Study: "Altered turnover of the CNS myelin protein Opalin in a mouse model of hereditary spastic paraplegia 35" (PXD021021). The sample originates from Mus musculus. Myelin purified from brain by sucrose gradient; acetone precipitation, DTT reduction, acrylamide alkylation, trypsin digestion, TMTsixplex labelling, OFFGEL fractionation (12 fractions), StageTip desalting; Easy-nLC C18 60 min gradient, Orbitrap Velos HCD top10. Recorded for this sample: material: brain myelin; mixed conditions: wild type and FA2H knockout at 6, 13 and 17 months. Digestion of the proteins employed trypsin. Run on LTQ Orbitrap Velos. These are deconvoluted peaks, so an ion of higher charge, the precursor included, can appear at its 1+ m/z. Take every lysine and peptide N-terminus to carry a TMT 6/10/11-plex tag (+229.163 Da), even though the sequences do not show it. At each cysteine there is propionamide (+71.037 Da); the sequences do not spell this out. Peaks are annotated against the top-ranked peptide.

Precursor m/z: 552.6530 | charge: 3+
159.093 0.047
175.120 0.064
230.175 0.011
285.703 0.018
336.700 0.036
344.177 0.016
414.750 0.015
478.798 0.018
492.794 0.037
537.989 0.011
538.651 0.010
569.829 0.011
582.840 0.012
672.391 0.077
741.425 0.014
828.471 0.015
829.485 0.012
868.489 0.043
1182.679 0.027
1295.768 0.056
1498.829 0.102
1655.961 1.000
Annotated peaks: {"175.120": "y_1 +R", "672.391": "y_5", "336.700": "y_5++", "828.471": "y_7 +GV", "285.703": "b_3++ +IAR", "414.750": "b_5++ +EE", "492.794": "b_7++ +GV", "1182.679": "b_9 +PT", "1295.768": "b_10 +L", "741.425": "b_11++ +W", "344.177": "y_2-NH3", "868.489": "b_6-NH3", "582.840": "b_9-H2O++", "1655.961": "precursor", "159.093": "immonium W", "230.175": "whole tag"}
Best candidate: IAREEGVPTLWR (0.99)
Elemental formula: C72[13C]4H123N20[15N]O20; Error: +0.8 ppm; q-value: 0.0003; From protein: Mitochondrial 2-oxoglutarate/malate carrier protein (Slc25a11, Q9CR62); Precursor neutral mass: 1654.937 Da; Residues whose order the peaks leave open: I1-R3, G6-V7, P8-T9